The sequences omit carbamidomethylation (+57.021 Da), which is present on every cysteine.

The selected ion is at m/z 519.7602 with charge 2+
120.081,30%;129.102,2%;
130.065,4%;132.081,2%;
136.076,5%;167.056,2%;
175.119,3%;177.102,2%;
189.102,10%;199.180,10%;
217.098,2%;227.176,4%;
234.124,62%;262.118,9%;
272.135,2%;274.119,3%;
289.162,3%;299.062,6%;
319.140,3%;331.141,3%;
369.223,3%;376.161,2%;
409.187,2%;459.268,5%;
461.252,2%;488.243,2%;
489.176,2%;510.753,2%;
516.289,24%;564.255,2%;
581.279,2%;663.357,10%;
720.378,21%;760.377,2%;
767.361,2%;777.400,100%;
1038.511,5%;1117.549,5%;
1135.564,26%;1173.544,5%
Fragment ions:
175.119: y1 +R
289.162: y3 +GG
459.268: y5 +GL
516.289: y6 +G
663.357: y7 +F
720.378: y8 +G
777.400: y9 +G
262.118: b3 +GGF
319.140: b4 +G
376.161: b5 +G
272.135: y3-NH3
760.377: y9-NH3
234.124: a3
510.753: precursor-H2O 2+
1038.511: precursor
409.187: int(FGGF)
120.081: immonium F
Putative peptide: GGFGGFGGLGGR (prob. 99%)
Chemical formula: C46H67N15O13 | Calculated monoisotopic mass: 1037.5043 Da | Explained intensity: 73% | Bonds covered: 7 of 11 | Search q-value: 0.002 | Organism: Apis mellifera | Cleavage: one end was not made by the enzyme | Residues whose order the peaks leave open: G1-F3, G8-L9

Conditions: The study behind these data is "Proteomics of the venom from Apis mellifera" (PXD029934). Sample origin: Apis mellifera. Proteo-transcriptomic and comparative genomic study of the origin of bee venom genes across hymenopteran genomes. This dataset holds a single shotgun proteomics run of crude honeybee venom used to validate transcriptome-predicted venom proteins. Crude venom squeezed from glands and reservoirs into water; reduced, alkylated, trypsin-digested, desalted on C18; nano-LC on Acclaim PepMap C18 (123 min gradient) with Q Exactive HF-X, label-free data-dependent acquisition. Experimental condition: material: crude venom. Digestion was done with trypsin. Instrument: Q Exactive HF-X.